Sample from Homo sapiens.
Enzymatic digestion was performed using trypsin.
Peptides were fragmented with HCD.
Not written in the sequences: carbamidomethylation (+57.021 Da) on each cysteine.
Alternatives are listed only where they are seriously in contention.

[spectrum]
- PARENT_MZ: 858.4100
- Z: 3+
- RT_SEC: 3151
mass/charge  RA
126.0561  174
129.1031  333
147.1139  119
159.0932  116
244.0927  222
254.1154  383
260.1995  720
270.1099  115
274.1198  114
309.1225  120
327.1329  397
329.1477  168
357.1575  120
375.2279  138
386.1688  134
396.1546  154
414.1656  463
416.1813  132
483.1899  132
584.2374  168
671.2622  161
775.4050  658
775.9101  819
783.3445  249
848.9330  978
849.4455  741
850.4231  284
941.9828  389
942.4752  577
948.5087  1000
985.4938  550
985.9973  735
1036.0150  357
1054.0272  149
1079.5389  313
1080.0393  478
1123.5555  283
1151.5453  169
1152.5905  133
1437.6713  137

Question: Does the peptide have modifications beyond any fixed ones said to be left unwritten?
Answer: Yes, report acetylation on the N-terminus.

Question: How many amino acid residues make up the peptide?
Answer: A total of 23 residues.

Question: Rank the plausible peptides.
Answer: (ac)-TQGSSTSWFGSNQSKPEFTVDLK
ID confidence: good

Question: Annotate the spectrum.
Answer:
| m/z | ion |
|---|---|
| 147.1139 | y1 |
| 260.1995 | y2 |
| 375.2279 | y3 |
| 948.5087 | y8 |
| 775.4050 | y14²⁺ |
| 848.9330 | y15²⁺ |
| 941.9828 | y16²⁺ |
| 985.4938 | y17²⁺ |
| 1036.0150 | y18²⁺ |
| 1079.5389 | y19²⁺ |
| 1151.5453 | y21²⁺ |
| 329.1477 | b3 |
| 416.1813 | b4 |
| 129.1031 | y1-H2O |
| 254.1154 | b2-H2O |
| 274.1198 | internal SW |
| 159.0932 | immonium W |
| 775.9101 | y14²⁺ M+1 |
| 985.9973 | y17²⁺ M+1 |
| 1080.0393 | y19²⁺ M+1 |

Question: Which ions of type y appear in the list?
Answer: y1, y2, y3, y8, y14, y15, y16, y17, y18, y19 and y21.